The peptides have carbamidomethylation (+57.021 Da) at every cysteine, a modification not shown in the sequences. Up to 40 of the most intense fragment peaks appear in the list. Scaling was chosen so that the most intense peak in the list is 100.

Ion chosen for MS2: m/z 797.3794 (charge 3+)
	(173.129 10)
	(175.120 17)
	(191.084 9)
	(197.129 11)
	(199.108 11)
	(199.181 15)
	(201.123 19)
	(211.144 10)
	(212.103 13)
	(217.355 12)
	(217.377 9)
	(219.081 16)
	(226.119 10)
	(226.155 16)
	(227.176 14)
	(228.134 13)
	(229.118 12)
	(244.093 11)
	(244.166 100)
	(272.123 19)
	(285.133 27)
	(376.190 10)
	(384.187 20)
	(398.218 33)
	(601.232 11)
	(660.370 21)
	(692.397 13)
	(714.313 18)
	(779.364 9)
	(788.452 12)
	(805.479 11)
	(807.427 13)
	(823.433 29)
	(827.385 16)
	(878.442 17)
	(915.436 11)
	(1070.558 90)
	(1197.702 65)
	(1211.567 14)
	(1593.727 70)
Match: SMVTEVSQGFLDCLYSTEVPK 0.60 / anything else 0.40
Observed mass: 2389.116 Da
Marked peaks:
y2 244.17
y7 823.43
b2 219.08
y2-H2O 226.16
y10 1211.57
a2 191.08

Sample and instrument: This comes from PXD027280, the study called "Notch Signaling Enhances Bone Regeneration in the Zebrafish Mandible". Sample organism: Danio rerio. The study asks how Notch signaling affects bone regeneration after mandibular injury in zebrafish, using pharmacological Notch inhibition and conditional transgenic Notch stimulation. Proteomics of the regenerating mandible tissue was used to examine how Notch shapes the metabolic landscape of the callus. Recorded for this sample: material: regenerating mandible tissue. Digest: trypsin. Tandem mass spectra were obtained on Q Exactive HF. Peaks come from MaxQuant's processed lists, in which most multiply charged fragments are given as 1+.